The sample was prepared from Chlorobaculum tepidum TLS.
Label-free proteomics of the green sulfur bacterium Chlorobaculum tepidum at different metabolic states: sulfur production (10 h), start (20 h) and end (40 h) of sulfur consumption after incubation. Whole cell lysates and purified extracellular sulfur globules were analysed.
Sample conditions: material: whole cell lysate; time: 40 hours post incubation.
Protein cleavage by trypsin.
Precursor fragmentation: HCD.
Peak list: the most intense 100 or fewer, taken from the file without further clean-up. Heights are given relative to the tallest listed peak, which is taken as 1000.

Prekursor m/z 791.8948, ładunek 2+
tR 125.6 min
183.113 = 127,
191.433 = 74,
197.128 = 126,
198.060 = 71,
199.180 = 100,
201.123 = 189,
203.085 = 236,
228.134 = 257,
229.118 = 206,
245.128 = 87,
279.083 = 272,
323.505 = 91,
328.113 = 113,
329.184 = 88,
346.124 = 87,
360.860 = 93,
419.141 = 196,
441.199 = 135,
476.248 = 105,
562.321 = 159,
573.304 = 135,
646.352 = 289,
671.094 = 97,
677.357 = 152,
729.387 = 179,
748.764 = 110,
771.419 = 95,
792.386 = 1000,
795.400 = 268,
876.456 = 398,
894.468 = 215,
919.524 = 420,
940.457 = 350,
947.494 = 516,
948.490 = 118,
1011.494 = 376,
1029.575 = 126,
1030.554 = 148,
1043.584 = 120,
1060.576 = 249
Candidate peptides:
- IDETLAFM(+15.99)GLTEAR, 0.90
Modified residues: oxidation on M8 | Calculated monoisotopic mass: 1581.7709 Da | Precursor mass error: +2.6 ppm | Intensity explained: 40% | Bond coverage: 5 of 13 | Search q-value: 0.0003 | Protein: ABC-type drug export system, ATP-binding protein (CT0184, Q8KFY6) | Residues: 121-134
Labelled peaks: 947.494 (y9-CH4SO); 876.456 (y8-CH4SO); 1011.494 (y9); 940.457 (y8); 646.352 (y6); 1060.576 (y10-CH4SO); 229.118 (b2); 201.123 (a2); 729.387 (y7-CH4SO); 441.199 (b4-H2O); 948.490 (y9-CH4SO M+1); 328.113 (int DET-H2O); 476.248 (y4); 346.124 (int DET)